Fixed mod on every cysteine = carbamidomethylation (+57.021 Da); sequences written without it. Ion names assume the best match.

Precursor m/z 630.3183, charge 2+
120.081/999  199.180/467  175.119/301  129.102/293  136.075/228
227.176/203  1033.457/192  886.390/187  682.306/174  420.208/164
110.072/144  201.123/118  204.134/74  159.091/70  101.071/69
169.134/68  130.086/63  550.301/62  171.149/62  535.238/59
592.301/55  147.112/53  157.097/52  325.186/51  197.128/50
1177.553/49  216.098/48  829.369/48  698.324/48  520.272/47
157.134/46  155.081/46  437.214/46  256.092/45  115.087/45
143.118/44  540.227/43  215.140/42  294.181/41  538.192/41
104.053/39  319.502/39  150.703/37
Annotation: 147.112: y1 +K | 204.134: y2 +G | 420.208: y4 +TD | 535.238: y5 +D | 682.306: y6 +F | 829.369: y7 +F | 886.390: y8 +G | 1033.457: y9 +F | 227.176: b2 +LL | 129.102: y1-H2O | 130.086: y1-NH3 | 199.180: a2 | 120.081: imm(F)
Best hit: LLFGFFDTDGK
Match probability: 99%
Also possible: none in contention
Formula: C61H86N12O17; Precursor mass error: -1.1 ppm; Share of listed intensity explained: 59%

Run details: The protease here was trypsin. Run on Q Exactive.